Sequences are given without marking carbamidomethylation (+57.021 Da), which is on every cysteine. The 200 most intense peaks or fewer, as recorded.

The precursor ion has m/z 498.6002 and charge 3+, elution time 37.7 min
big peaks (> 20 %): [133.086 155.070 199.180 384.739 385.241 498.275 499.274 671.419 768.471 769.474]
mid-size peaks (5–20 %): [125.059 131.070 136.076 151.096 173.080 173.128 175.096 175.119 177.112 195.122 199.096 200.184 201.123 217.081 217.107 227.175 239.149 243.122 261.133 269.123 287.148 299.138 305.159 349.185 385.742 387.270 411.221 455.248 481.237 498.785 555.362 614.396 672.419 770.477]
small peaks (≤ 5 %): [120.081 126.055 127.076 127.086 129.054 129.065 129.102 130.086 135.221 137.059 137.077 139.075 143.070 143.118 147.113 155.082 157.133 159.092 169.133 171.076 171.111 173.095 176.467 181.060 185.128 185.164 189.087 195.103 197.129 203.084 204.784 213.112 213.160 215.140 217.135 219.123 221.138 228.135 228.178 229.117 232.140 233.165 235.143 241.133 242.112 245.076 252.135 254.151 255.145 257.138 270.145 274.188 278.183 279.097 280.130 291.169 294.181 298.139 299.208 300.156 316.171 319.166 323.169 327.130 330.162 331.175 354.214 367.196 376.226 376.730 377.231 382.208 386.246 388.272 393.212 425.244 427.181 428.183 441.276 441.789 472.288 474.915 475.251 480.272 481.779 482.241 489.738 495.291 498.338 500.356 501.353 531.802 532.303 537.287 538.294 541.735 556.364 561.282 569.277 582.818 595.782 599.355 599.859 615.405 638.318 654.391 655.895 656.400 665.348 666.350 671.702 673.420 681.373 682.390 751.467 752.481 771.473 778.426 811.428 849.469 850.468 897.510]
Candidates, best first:
  SELAMLAIQGPHAR (confidence 90%)
PTMs: none; Share of listed intensity explained: 4%; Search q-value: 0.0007; Stretches of unproven order: S1-E2, A4-M5, P11-A13
Peak assignments: 175.12 y1 | 189.09 a2 | 217.08 b2 | 330.16 b3 | 425.24 y8^2 | 480.27 y4 | 481.78 y9^2 | 537.29 y5 | 538.29 y5 M+1 | 582.82 y11^2 | 665.35 y6 | 666.35 y6 M+1 | 778.43 y7 | 811.43 b8-H2O | 849.47 y8 | 850.47 y8 M+1
Apparently also in the isolation window: IIPGNIIVR (2+, m/z 497.82): 227.18 b2 | 274.19 y2 | 387.27 y3 | 495.29 b5 | 500.36 y4 | 614.40 y5 | 671.42 y6 | 768.47 y7

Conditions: Digest: trypsin. The measurements used LTQ Orbitrap Elite as the mass spectrometer and HCD for fragmentation.